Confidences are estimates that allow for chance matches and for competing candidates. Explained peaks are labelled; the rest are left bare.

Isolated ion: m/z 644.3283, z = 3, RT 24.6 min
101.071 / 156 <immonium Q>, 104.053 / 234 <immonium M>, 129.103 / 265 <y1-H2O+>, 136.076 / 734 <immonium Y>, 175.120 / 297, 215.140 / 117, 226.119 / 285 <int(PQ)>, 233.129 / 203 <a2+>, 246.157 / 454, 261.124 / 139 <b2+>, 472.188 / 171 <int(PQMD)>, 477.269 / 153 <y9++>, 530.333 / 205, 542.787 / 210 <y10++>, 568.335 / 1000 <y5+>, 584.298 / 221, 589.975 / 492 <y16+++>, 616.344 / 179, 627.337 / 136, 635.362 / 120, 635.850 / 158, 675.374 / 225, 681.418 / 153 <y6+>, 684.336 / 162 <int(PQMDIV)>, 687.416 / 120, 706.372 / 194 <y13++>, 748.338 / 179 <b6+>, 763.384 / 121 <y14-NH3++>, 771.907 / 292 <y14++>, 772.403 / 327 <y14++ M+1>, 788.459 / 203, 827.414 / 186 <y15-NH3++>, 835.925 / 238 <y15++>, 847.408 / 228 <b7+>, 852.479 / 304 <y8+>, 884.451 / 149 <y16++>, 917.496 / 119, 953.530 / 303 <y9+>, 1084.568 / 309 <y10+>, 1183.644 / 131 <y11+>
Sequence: YPQMDIVMTGNIGAHRK
Probability correct: 75%
Also possible: n/a
Neutral mass: 1929.963 Da

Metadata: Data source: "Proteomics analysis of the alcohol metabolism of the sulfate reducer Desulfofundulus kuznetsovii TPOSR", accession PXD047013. The analysed material came from Desulfofundulus sp. TPOSR. Conditions of this sample: strain: TPOSR (DSM 110707); genome: GCF_011393055.1; material: cells; treatment: lactate (20 mM) as electron donor; time: mid-exponential phase. The protease here was trypsin. Instrument: Orbitrap Exploris 480, HCD.